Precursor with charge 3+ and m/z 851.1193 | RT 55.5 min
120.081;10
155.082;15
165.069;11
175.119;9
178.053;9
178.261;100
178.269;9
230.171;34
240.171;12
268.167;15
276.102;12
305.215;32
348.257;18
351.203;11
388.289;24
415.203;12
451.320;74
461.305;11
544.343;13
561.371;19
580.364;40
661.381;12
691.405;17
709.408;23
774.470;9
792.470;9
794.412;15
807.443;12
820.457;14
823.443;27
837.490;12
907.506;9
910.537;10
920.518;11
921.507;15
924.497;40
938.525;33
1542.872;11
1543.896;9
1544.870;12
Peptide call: QK[TMTpro]FETP[Oxidation]GIMQFTNEEK[TMTpro]
Assignment confidence: 0.60
Alternatives: QK[TMTpro]FETPGIM[Oxidation]QFTNEEK[TMTpro], 0.40
The doubt is over which residue is modified.
Organism: Mus musculus
Peak identities (best match): 120.081 immonium F, 305.215 intact tag, 415.203 int. P[Oxidation]GIM, 451.320 y1, 544.343 b2-NH3, 561.371 b2, 580.364 y2, 691.405 b3-NH3, 709.408 y3, 820.457 b4-NH3, 823.443 y4, 837.490 b4, 910.537 a5, 920.518 b5-H2O, 921.507 b5-NH3, 924.497 y5, 938.525 b5

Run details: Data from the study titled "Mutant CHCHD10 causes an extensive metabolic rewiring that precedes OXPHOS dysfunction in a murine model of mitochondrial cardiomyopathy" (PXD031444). The biological material was derived from Mus musculus. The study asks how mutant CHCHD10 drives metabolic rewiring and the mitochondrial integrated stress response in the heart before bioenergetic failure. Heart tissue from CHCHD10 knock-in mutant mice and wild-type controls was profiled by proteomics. The sample: material: heart. Protease used: trypsin. Instrument and fragmentation method: Orbitrap Fusion Lumos, HCD.